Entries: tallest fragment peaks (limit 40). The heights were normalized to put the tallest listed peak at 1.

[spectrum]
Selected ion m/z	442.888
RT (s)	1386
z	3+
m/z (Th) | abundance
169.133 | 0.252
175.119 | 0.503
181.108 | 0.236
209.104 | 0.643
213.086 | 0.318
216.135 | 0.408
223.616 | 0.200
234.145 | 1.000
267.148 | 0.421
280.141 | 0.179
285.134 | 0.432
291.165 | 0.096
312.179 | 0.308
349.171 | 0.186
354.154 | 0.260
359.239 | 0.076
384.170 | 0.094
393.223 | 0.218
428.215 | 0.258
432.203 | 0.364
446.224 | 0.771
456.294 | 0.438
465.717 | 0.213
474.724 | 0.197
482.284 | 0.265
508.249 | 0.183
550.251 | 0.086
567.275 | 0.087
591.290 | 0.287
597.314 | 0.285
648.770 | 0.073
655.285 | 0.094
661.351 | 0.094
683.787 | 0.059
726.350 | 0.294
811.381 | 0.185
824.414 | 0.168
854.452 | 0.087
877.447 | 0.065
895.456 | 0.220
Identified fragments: 234.15 is y2 | 349.17 is y3 | 446.22 is y4 | 223.62 is y4++ | 661.35 is y6 | 824.41 is y7 | 895.46 is y8 | 432.20 is b3 | 216.14 is y2-H2O | 428.22 is y4-H2O | 877.45 is y8-H2O | 508.25 is y9-NH3++ | 267.15 is a2 | 181.11 is HA-CO internal | 209.10 is HA internal | 213.09 is PD internal | 285.13 is FH internal
Matches: {"FFHAYSKPDSK": "99%"}
Modified residues: none
Calculated monoisotopic mass: 1325.6404 Da
Explained intensity: 56%
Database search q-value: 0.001
Residues the ladder does not order: F1-H3, S6-K7, S10-K11

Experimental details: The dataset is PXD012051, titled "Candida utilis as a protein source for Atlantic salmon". Origin (species): Salmo salar. The sample: material: blood plasma. The peptides result from digestion with trypsin. The spectra were recorded on Q Exactive.